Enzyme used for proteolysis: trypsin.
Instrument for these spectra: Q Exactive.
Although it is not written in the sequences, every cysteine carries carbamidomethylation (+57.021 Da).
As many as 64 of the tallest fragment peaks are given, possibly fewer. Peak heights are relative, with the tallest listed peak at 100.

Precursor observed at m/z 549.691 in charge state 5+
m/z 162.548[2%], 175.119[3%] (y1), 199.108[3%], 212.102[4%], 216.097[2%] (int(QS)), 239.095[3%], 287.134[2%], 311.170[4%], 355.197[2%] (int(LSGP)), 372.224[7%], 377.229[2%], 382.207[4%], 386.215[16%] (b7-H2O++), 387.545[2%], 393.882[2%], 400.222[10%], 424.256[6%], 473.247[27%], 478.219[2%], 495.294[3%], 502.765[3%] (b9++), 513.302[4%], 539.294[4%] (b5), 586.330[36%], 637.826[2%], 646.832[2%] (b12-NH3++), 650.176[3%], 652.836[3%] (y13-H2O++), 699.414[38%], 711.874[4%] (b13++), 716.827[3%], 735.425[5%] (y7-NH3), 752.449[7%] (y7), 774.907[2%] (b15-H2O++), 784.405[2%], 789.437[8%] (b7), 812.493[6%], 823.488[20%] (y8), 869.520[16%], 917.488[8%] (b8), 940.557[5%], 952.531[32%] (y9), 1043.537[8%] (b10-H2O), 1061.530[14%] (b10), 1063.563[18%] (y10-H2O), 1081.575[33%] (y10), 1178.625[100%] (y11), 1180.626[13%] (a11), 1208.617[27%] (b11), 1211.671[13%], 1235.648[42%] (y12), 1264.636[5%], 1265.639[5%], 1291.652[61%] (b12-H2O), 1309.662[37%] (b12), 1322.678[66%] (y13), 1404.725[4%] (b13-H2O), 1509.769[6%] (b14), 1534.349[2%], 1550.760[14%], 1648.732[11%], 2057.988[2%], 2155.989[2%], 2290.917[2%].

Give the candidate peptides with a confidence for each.
APVRN[Deamidated]LHQSGFTLSGPEEAPVRPAGR, probability 0.85 / APVR[Deamidated]NLHQSGFTLSGPEEAPVRPAGR, probability 0.05

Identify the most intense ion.
m/z: 1178.625 | Ion: y11 | Description: the last 11 residues (PEEAPVRPAGR), charge 1+

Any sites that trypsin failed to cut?
1 skipped, after R4.

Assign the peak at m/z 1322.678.
m/z 1322.678 is assigned as y13, that is, the last 13 residues (SGPEEAPVRPAGR), charge 1+.